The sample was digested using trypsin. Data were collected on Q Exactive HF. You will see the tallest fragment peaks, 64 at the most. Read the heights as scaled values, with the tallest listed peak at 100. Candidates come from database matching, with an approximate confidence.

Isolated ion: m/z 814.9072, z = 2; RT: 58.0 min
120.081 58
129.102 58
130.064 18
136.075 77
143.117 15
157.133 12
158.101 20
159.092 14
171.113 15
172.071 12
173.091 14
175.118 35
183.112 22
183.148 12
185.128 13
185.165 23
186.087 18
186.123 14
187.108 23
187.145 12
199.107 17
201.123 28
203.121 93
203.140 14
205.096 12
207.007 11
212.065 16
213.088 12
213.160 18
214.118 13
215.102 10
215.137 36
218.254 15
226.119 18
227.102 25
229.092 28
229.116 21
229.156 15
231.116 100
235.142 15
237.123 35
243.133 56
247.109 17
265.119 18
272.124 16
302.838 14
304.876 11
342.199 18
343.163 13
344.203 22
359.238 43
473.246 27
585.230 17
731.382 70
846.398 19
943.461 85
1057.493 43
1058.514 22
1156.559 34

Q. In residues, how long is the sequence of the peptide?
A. The peptide is 14 residues long.

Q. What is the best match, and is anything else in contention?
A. MVLEVNPDAWDIAR
Confidence: 0.99
Lower-ranked matches: none in contention

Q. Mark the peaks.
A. 159.092 (imm(W)), 175.118 (y1), 203.121 (a2), 231.116 (b2), 342.199 (int VLE), 343.163 (int EVN), 344.203 (b3), 359.238 (y3), 473.246 (b4), 585.230 (int PDAWD), 731.382 (y6), 846.398 (y7), 943.461 (y8), 1057.493 (y9), 1156.559 (y10)

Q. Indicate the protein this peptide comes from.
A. Putative amidase C869.01 (IFM46972_01505, A0A8H3N6A7, Aspergillus udagawae), residues 114 to 127 (other genes whose proteins hold it: 4).

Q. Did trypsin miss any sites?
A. Missed sites: 0.